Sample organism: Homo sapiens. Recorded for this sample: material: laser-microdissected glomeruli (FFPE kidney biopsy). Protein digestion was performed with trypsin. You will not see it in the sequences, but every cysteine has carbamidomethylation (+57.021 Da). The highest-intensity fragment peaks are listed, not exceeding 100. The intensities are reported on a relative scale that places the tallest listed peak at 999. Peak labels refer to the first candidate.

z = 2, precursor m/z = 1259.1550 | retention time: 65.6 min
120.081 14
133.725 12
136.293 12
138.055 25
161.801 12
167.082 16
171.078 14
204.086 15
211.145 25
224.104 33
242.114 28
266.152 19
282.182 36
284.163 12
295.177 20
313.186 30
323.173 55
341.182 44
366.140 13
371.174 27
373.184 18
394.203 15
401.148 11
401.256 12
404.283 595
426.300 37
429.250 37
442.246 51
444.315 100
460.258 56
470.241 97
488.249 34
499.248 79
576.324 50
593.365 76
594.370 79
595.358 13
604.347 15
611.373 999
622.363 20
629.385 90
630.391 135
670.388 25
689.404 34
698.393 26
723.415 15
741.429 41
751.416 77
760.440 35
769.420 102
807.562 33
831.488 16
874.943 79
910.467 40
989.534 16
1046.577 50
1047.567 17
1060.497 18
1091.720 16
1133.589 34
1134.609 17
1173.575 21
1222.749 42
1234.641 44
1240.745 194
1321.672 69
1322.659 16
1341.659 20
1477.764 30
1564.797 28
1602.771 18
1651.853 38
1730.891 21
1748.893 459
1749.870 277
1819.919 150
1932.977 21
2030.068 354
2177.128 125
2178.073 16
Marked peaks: 576.324 = y5 | 689.404 = y6 +L | 760.440 = y7 +A | 831.488 = y8 +A | 989.534 = y10 +GT | 1046.577 = y11 +G | 1133.589 = y12 +S | 1234.641 = y13 +T | 1321.672 = y14 +S | 1477.764 = y15 +K[Formyl] | 1564.797 = y16 +S | 1651.853 = y17 +S | 1748.893 = y18 +P | 874.943 = y18++ | 1819.919 = y19 +A | 910.467 = y19++ | 1932.977 = y20 +L | 2030.068 = y21 +P | 2177.128 = y22 +F | 242.114 = b3 +GPS | 341.182 = b4 +V | 488.249 = b5 +F | 698.393 = b7 +PL | 769.420 = b8 +A | 1730.891 = y18-H2O | 224.104 = b3-H2O | 323.173 = b4-H2O | 470.241 = b5-H2O | 751.416 = b8-H2O | 313.186 = a4 | 460.258 = a5 | 670.388 = a7 | 741.429 = a8 | 282.182 = int. PLA | 429.250 = int. FPLA | 120.081 = imm F
Proposed peptide: GPSVFPLAPSSK[Formyl]STSGGTAALGCLVK [90%]
Mods: formylation on K12; Chemical formula: C110H181N29O36S; Theoretical neutral mass: 2516.2945 Da; Precursor mass error: +0.4 ppm; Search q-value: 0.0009; Precursor neutral mass: 2516.295 Da; Stretches of unproven order: G1-S3, G17-T18, G22-K26